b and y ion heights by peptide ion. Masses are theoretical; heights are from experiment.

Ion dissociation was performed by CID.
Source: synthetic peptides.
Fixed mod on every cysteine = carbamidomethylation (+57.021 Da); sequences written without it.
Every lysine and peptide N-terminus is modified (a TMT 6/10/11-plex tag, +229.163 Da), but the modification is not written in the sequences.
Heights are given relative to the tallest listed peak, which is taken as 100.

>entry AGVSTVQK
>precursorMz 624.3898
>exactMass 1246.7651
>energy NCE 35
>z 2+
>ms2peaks
301.207|25 "b1"; 358.229|42 "b2"; 376.276|97 "y1"; 457.297|63 "b3"
474.290|3 "y7++"; 504.334|45 "y2"; 544.329|65 "b4"; 603.403|83 "y3"
645.377|35 "b5"; 704.450|35 "y4"; 744.445|43 "b6"; 791.482|100 "y5"
872.504|62 "b7"; 890.551|48 "y6"; 947.572|57 "y7"
//

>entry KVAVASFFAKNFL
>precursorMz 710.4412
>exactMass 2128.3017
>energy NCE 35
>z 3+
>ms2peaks
279.170|4 "y2"; 294.218|7 "b1++"; 343.752|13 "b2++"; 375.739|3 "y4++"
379.270|30 "b3++"; 393.213|4 "y3"; 411.258|1 "y5++"; 428.805|28 "b4++"
464.323|46 "b5++"; 484.792|9 "y6++"; 507.839|78 "b6++"; 558.326|10 "y7++"
581.373|74 "b7++"; 587.428|9 "b1"; 601.842|7 "y8++"; 637.361|7 "y9++"
654.908|100 "b8++"; 686.497|16 "b2"; 690.426|100 "b9++"; 750.471|36 "y4"
757.534|17 "b3"; 771.948|4 "y12++"; 821.508|54 "y5"; 856.602|9 "b4"
869.055|33 "b10++"; 926.077|19 "b11++"; 927.639|9 "b5"; 968.577|48 "y6"
999.611|3 "b12++"; 1014.671|12 "b6"; 1115.645|25 "y7"; 1161.740|6 "b7"
1202.677|10 "y8"; 1273.714|9 "y9"; 1372.783|3 "y10"
//

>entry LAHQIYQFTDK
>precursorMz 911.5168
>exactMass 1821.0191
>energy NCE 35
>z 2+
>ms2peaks
343.254|30 "b1"; 376.276|92 "y1"; 396.750|1 "b5++"; 414.291|39 "b2"
491.303|15 "y2"; 542.311|2 "b7++"; 551.350|36 "b3"; 592.350|23 "y3"
636.345|3 "y8++"; 679.409|81 "b4"; 704.875|12 "y9++"; 723.883|3 "b10++"
739.419|42 "y4"; 740.393|18 "y10++"; 792.493|70 "b5"; 867.477|28 "y5"
955.556|29 "b6"; 1030.541|100 "y6"; 1083.615|37 "b7"; 1143.625|62 "y7"
1230.683|17 "b8"; 1271.683|41 "y8"; 1331.731|5 "b9"; 1408.742|34 "y9"
1446.758|76 "b10"; 1479.779|23 "y10"
//

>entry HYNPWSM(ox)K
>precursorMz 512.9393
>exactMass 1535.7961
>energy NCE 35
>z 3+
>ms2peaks
262.159|2 "y2++"; 305.675|8 "y3++"; 322.671|17 "b3++"; 367.229|4 "b1"
371.198|29 "b4++"; 376.276|18 "y1"; 398.715|1 "y4++"; 447.241|100 "y5++"
464.237|53 "b5++"; 504.263|9 "y6++"; 523.311|19 "y2"; 530.292|4 "b2"
581.271|3 "b7++"; 585.794|2 "y7++"; 610.343|74 "y3"; 644.335|60 "b3"
796.422|4 "y4"; 893.475|3 "y5"; 927.467|4 "b5"
//

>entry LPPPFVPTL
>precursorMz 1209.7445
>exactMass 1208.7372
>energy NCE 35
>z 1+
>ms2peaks
673.392|2 "y6"; 770.445|6 "y7"; 781.481|2 "b5"; 867.497|100 "y8"
880.549|21 "b6"; 1078.650|3 "b8"
//

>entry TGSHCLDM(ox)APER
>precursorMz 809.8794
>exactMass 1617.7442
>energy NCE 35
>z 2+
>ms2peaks
304.162|2 "y2"; 331.218|9 "b1"; 367.661|2 "y6++"; 388.239|3 "b2"
401.214|10 "y3"; 443.226|2 "b6++"; 472.251|9 "y4"; 475.271|8 "b3"
504.218|3 "y8++"; 574.257|7 "b8++"; 609.776|7 "b9++"; 612.330|12 "b4"
616.263|4 "y10++"; 619.287|60 "y5"; 644.774|3 "y11++"; 658.302|1 "b10++"
722.824|6 "b11++"; 734.314|13 "y6"; 772.361|12 "b5"; 847.398|6 "y7"
885.445|7 "b6"; 1000.472|100 "b7"; 1007.428|6 "y8"; 1144.487|6 "y9"
1147.507|3 "b8"; 1218.544|10 "b9"; 1231.519|2 "y10"; 1288.541|5 "y11"
1444.640|7 "b11"
//

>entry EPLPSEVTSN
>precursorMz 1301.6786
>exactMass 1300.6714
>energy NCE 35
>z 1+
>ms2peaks
456.266|7 "b2"; 549.251|1 "y5"; 569.350|68 "b3"; 666.402|2 "b4"
733.336|41 "y7"; 753.434|15 "b5"; 846.420|2 "y8"; 882.477|100 "b6"
943.473|98 "y9"; 981.545|98 "b7"; 1082.593|59 "b8"; 1169.625|61 "b9"
//